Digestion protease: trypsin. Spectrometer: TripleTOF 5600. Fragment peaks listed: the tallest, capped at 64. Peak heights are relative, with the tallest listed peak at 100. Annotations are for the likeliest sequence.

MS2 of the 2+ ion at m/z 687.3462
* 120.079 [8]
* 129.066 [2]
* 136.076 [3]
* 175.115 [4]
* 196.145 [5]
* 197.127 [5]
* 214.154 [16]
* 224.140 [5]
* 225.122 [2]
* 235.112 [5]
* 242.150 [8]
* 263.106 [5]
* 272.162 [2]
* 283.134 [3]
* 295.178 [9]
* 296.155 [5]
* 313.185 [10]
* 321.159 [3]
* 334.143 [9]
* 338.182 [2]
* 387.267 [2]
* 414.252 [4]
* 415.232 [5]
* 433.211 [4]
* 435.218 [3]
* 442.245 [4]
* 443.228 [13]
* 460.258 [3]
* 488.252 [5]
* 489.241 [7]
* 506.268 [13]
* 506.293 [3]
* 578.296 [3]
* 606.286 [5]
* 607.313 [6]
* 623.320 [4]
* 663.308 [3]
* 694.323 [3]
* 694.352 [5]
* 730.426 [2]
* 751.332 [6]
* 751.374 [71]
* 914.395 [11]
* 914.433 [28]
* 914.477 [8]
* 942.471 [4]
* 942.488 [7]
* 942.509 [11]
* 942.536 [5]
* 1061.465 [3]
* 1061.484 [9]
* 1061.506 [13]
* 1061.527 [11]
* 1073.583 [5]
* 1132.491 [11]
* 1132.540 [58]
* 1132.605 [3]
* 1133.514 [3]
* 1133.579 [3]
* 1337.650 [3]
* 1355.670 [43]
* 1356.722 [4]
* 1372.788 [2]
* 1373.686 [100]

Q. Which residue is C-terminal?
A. Arginine, R.

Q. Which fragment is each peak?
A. 175.115 y(1) +R | 338.182 y(2) +Y | 506.268 y(4) +PA | 607.313 y(5) +T | 694.352 y(6) +S | 751.374 y(7) +G | 914.433 y(8) +Y | 1061.506 y(9) +F | 1132.540 y(10) +A | 242.150 b(2) +QI | 313.185 b(3) +A | 460.258 b(4) +F | 623.320 b(5) +Y | 321.159 y(2)-NH3 | 489.241 y(4)-NH3 | 224.140 b(2)-H2O | 225.122 b(2)-NH3 | 295.178 b(3)-H2O | 296.155 b(3)-NH3 | 442.245 b(4)-H2O | 443.228 b(4)-NH3 | 606.286 b(5)-NH3 | 663.308 b(6)-NH3 | 214.154 a(2) | 1373.686 p | 235.112 int AY | 433.211 int TPAY | 120.079 F immonium | 136.076 Y immonium

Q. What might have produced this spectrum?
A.
1. QIAFYGSTPAYR	0.99

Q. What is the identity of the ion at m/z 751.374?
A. Ion y(7) is the peak at m/z 751.374: the last 7 residues (GSTPAYR), charge 1+.

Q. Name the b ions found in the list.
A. b2, b3, b4 and b5.

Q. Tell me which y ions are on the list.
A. y1, y2, y4, y5, y6, y7, y8, y9 and y10.

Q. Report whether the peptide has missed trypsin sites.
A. No site was missed.